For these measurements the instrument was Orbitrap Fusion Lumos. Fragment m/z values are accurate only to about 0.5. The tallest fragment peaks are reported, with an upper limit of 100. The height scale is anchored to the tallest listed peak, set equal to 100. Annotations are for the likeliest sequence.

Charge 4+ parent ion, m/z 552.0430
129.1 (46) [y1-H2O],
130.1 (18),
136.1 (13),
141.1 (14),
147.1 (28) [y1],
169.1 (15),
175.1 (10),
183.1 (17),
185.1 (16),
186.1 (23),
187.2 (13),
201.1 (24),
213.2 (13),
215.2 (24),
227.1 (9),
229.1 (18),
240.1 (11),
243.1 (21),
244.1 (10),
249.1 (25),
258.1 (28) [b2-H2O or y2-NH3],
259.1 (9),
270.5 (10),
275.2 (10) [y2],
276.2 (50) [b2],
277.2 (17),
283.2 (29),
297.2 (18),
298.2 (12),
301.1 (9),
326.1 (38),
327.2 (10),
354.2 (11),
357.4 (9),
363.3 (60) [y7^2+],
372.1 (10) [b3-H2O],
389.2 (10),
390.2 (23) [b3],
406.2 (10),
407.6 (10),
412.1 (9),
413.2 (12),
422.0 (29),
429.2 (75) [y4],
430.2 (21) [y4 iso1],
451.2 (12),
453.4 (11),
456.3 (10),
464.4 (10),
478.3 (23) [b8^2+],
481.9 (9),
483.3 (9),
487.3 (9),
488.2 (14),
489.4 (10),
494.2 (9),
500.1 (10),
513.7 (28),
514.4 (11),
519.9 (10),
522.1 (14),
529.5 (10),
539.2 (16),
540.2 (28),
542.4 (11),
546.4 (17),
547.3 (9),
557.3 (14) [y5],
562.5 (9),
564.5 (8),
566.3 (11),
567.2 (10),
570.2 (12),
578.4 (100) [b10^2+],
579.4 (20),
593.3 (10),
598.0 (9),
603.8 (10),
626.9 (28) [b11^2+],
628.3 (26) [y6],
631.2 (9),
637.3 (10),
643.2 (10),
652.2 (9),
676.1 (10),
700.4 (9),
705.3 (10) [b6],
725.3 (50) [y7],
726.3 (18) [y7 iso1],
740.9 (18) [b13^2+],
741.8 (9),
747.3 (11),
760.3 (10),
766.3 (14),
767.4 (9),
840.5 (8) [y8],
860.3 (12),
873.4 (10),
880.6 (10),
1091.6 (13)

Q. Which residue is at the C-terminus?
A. Lysine, symbol K.

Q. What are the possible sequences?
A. M(ox)KNPFAHLAEPLDPAQPGKK - 0.99